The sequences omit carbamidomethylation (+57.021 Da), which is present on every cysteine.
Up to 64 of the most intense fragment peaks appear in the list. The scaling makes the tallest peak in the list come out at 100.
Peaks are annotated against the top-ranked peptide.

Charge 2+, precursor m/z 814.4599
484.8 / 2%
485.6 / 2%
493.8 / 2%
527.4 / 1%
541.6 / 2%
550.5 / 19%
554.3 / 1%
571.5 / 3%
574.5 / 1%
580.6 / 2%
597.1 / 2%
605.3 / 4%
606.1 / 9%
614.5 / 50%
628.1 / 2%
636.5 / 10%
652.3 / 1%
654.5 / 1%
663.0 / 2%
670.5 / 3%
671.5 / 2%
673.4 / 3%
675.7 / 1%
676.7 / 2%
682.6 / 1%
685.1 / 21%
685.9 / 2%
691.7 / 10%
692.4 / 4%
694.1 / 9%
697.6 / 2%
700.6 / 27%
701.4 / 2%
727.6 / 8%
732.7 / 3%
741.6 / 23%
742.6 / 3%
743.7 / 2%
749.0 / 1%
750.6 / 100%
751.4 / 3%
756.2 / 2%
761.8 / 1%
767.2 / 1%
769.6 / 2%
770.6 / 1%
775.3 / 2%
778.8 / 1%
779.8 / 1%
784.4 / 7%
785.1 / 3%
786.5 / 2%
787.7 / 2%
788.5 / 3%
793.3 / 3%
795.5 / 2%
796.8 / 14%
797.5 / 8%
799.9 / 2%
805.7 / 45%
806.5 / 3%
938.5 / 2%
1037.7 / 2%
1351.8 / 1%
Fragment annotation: y6 = 673.4, y10^2 = 614.5, y12^2 +GD = 700.6, b6 = 670.5, b12^2 = 685.1, b13^2 +I = 741.6, y7-H2O = 784.4, y12-H2O^2 = 691.7, b9-NH3 = 1037.7, precursor-H2O^2 = 805.7, b6 iso1 = 671.5
Proposed sequence: VEGDLRREVSLNIK
Chance of being right: 99%
Alternatives: none in contention
Mods: none
Theoretical neutral mass: 1626.9053 Da
Precursor mass error: -0.0 ppm
Bond coverage: 6 of 13

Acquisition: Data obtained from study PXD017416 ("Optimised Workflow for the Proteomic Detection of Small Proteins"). Organism of origin: Bacillus subtilis subsp. subtilis str. 168. Sample conditions: strain: 168 trp+; material: cells (intracellular proteins); extract: Lys-C digest; method: LTQ Orbitrap Elite, CID. The fragments were produced by CID. The fragment scans are low resolution (about ±0.5 m/z).